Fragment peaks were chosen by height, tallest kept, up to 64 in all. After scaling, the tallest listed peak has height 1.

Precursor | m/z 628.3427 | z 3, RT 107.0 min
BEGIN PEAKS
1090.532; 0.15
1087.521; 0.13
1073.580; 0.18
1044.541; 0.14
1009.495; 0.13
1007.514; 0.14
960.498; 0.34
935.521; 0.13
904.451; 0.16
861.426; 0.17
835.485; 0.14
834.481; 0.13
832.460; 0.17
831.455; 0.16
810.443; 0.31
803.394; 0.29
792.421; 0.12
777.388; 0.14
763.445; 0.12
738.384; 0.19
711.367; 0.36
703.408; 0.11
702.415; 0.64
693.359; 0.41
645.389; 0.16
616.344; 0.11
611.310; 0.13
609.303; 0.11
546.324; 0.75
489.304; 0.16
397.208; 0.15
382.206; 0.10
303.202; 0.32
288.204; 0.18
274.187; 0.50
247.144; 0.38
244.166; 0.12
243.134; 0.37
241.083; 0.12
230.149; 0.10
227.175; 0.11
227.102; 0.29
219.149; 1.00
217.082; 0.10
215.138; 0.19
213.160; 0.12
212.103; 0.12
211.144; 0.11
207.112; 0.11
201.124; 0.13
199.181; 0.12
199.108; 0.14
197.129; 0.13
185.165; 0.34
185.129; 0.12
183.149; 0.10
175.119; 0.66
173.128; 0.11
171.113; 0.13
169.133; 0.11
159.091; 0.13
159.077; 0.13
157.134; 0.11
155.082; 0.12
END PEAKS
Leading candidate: IPIADNSVIEEGVGSVGVK (99%)
Precursor mass error: +0.8 ppm; Intensity explained: 33%; Cleavages seen: 10 of 18; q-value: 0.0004; From protein: RL7, ribosomal protein 7 (RL7, B8BV47)
Fragment ions:
303.202: y3
489.304: y5
546.324: y6
645.389: y7
702.415: y8
831.455: y9
960.498: y10
1073.580: y11
211.144: b2
711.367: b7
810.443: b8
693.359: b7-H2O
792.421: b8-H2O
183.149: a2
397.208: PIAD internal
832.460: y9+i

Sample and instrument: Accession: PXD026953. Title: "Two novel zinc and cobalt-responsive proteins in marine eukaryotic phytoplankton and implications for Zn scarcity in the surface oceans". Sample conditions: organism: Thalassiosira pseudonana; strain: CCMP1335; material: whole cells; treatment: cobalt added (no zinc); time: log phase; medium: EDTA-buffered trace metal seawater medium. Protein digestion was performed with trypsin. Measured on Q Exactive.